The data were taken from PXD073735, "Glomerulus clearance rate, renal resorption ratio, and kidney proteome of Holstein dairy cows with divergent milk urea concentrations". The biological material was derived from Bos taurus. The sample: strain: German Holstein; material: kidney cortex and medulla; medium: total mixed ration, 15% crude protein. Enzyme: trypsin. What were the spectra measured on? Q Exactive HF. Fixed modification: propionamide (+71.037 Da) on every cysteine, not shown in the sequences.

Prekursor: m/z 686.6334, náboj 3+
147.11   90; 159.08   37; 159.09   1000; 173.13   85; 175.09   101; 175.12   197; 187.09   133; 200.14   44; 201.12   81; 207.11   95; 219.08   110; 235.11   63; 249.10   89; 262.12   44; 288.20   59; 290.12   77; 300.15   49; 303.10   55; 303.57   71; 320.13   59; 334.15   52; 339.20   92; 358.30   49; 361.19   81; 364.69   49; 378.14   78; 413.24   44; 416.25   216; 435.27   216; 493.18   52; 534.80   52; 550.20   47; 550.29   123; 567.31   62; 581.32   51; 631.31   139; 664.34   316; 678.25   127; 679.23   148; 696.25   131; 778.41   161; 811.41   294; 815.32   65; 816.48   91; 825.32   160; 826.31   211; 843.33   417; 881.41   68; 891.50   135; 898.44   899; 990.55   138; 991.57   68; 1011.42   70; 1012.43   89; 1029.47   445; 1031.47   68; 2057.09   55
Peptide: QHEDGEFWMSFNDFLR - 0.99
Modified residues: none
Formula: C93H124N24O28S
Theoretical neutral mass: 2056.8738 Da
Explained intensity: 66%
Backbone bonds with an ion: 10 of 15
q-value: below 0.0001
Residues the ladder does not order: Q1-E6
Annotated peaks:
- W immonium, 159.09
- y1+, 175.12
- int. SF-CO, 207.11
- int. MS, 219.08
- int. SF, 235.11
- b2-NH3+, 249.10
- int. FN, 262.12
- y2+, 288.20
- int. FW, 334.15
- b3-NH3+, 378.14
- y3+, 435.27
- y4+, 550.29
- y5+, 664.34
- b6-H2O+, 678.25
- b6-NH3+, 679.23
- b6+, 696.25
- y6+, 811.41
- b7-H2O+, 825.32
- b7-NH3+, 826.31
- b7+, 843.33
- y7-NH3+, 881.41
- y7+, 898.44
- y8+, 1029.47